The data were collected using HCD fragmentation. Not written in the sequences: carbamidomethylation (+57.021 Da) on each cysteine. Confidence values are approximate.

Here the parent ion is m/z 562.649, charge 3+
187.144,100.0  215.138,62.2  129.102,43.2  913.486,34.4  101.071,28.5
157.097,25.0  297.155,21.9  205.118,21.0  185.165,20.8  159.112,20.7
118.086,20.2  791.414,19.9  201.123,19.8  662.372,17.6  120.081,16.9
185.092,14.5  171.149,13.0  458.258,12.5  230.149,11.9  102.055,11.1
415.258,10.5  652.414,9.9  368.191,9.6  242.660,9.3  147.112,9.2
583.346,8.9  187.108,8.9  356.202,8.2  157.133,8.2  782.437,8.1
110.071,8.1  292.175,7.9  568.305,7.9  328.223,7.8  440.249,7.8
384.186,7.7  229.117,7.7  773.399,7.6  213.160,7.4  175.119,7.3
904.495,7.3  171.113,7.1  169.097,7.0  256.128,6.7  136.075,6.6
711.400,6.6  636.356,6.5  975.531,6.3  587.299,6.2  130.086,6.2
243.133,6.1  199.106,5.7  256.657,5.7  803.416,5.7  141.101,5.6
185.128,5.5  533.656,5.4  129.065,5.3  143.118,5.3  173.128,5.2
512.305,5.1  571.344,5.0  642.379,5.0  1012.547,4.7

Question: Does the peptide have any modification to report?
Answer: No modifications to list.

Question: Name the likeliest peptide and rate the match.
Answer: TLISPAQALETKVESV
Match confidence: confident, 99%

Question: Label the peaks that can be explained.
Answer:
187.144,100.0 [a2]  215.138,62.2 [b2]  129.102,43.2 [n/a]  913.486,34.4 [n/a]  101.071,28.5 [immonium Q]
157.097,25.0 [n/a]  297.155,21.9 [internal PAQ]  205.118,21.0 [y2]  185.165,20.8 [n/a]  159.112,20.7 [n/a]
118.086,20.2 [y1]  791.414,19.9 [y7]  201.123,19.8 [n/a]  662.372,17.6 [y6]  120.081,16.9 [n/a]
185.092,14.5 [n/a]  171.149,13.0 [n/a]  458.258,12.5 [internal ETKV]  230.149,11.9 [n/a]  102.055,11.1 [immonium E]
415.258,10.5 [b4]  652.414,9.9 [n/a]  368.191,9.6 [internal PAQA]  242.660,9.3 [n/a]  147.112,9.2 [n/a]
583.346,8.9 [b6]  187.108,8.9 [y2-H2O]  356.202,8.2 [n/a]  157.133,8.2 [n/a]  782.437,8.1 [b8]
110.071,8.1 [n/a]  292.175,7.9 [n/a]  568.305,7.9 [n/a]  328.223,7.8 [b3]  440.249,7.8 [n/a]
384.186,7.7 [internal SPAQ]  229.117,7.7 [n/a]  773.399,7.6 [y7-H2O]  213.160,7.4 [n/a]  175.119,7.3 [n/a]
904.495,7.3 [y8]  171.113,7.1 [n/a]  169.097,7.0 [n/a]  256.128,6.7 [internal SPA]  136.075,6.6 [n/a]
711.400,6.6 [b7]  636.356,6.5 [y12++]  975.531,6.3 [y9]  587.299,6.2 [n/a]  130.086,6.2 [n/a]
243.133,6.1 [n/a]  199.106,5.7 [n/a]  256.657,5.7 [n/a]  803.416,5.7 [n/a]  141.101,5.6 [n/a]
185.128,5.5 [n/a]  533.656,5.4 [n/a]  129.065,5.3 [n/a]  143.118,5.3 [n/a]  173.128,5.2 [n/a]
512.305,5.1 [b5]  571.344,5.0 [n/a]  642.379,5.0 [n/a]  1012.547,4.7 [n/a]

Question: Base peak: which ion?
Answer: What appears at m/z 187.144 is a2, namely the first 2 residues (TL), charge 1+, minus CO.

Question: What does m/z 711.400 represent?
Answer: The peak at m/z 711.400 is b7: the first 7 residues (TLISPAQ), charge 1+.

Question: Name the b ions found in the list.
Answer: b2, b3, b4, b5, b6, b7 and b8.